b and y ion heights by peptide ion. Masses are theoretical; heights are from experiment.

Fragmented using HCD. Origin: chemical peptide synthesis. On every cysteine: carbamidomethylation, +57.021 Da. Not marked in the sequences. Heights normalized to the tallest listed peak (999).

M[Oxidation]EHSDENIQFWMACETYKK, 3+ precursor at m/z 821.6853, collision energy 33
147.113 342 y1
275.208 144 y2
430.148 261 b7(2+)
438.271 115 y3
717.293 95 b11(2+)
745.246 168 b6
828.392 181 y6
859.289 999 b7
899.429 397 y7
972.373 411 b8
1030.470 568 y8
1100.431 126 b9
1216.549 352 y9
1247.500 187 b10
1363.617 268 y10

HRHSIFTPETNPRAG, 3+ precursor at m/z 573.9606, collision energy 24
147.076 45 y2
259.633 50 b4(2+)
316.175 215 b5(2+)
389.709 376 b6(2+)
400.230 119 y4
421.212 999 y8(2+)
431.226 597 b3
440.233 823 b7(2+)
471.736 162 y9(2+)
545.270 225 y10(2+)
553.281 110 b9(2+)
615.321 163 y6
631.342 105 b5
660.826 75 b11(2+)
744.363 87 y7
778.411 148 b6
841.416 943 y8
879.458 222 b7
942.464 139 y9
1089.532 75 y10

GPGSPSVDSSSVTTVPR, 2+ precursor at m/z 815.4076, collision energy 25
155.081 75 b2
175.119 43 y1
212.103 51 b3
272.172 344 y2
299.135 501 b4
371.240 48 y3
396.188 36 b5
483.220 52 b6
573.336 87 y5
582.288 95 b7
666.344 999 y13(2+)
697.315 51 b8
709.860 112 y14(2+)
786.897 131 y16(2+)
846.468 59 y8
933.500 184 y9
1048.527 353 y10
1057.480 57 b12
1147.595 115 y11
1234.627 71 y12
1331.680 649 y13
1358.643 54 b15
1475.734 62 y15

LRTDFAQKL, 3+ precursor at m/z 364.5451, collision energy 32
132.102 53 y1
230.150 6 y4(2+)
243.637 28 b4(2+)
260.197 240 y2
270.192 95 b2
388.255 62 y3
459.293 84 y4
486.267 999 b4
489.772 5 y8(2+)
633.336 150 b5
704.373 17 b6
721.388 5 y6
832.431 4 b7

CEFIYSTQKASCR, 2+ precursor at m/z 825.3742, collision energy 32
175.119 91 y1
290.081 863 b2
335.150 50 y2
422.182 69 y3
437.149 964 b3
493.219 176 y4
550.233 83 b4
550.761 93 y9(2+)
621.314 78 y5
713.296 52 b5
850.420 225 y7
937.452 722 y8
1100.515 999 y9
1213.599 399 y10
1360.668 260 y11

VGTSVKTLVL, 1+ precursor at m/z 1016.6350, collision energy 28
345.177 106 b4
444.245 166 b5
572.340 213 b6
573.397 259 y5
673.388 370 b7
786.472 765 b8
885.540 999 b9

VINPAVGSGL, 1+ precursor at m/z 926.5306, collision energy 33
132.102 16 y1
189.123 38 y2
213.160 275 b2
276.155 75 y3
327.203 622 b3
333.177 75 y4
424.255 297 b4
432.245 297 y5
495.293 476 b5
503.282 42 y6
594.361 145 b6
600.335 999 y7
651.382 56 b7
714.378 58 y8
738.414 39 b8

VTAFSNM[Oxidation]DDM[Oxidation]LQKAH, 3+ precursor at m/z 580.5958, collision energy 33
156.077 999 y1
201.123 480 b2
227.114 334 y2
272.160 35 b3
355.209 289 y3
372.197 16 y6(2+)
429.711 40 y7(2+)
483.267 145 y4
487.224 40 y8(2+)
560.742 105 y9(2+)
596.352 125 y5
617.763 199 y10(2+)
661.279 562 y11(2+)
734.813 379 y12(2+)
743.387 93 y6
770.332 271 y13(2+)
820.856 135 y14(2+)
858.414 108 y7
973.441 141 y8
1120.476 48 y9
1234.519 32 y10
1321.551 61 y11
1385.571 17 b12

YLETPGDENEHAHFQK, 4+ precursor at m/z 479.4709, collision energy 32
147.113 208 y1
275.171 137 y2
277.155 655 b2
280.153 31 y4(2+)
315.672 20 y5(2+)
384.201 111 y6(2+)
406.197 229 b3
418.855 10 y10(3+)
422.240 269 y3
448.722 44 y7(2+)
470.213 999 y12(3+)
503.895 37 y13(3+)
505.744 218 y8(2+)
507.245 351 b4
559.299 231 y4
570.265 195 y9(2+)
627.779 311 y10(2+)
630.336 224 y5
656.289 663 y11(2+)
661.319 31 b6
704.816 521 y12(2+)
747.318 10 b13(2+)
755.339 56 y13(2+)
767.395 134 y6
776.346 10 b7
819.861 6 y14(2+)
896.437 41 y7
1010.480 35 y8
1019.432 5 b9
1139.523 17 y9
1254.550 6 y10
1311.571 16 y11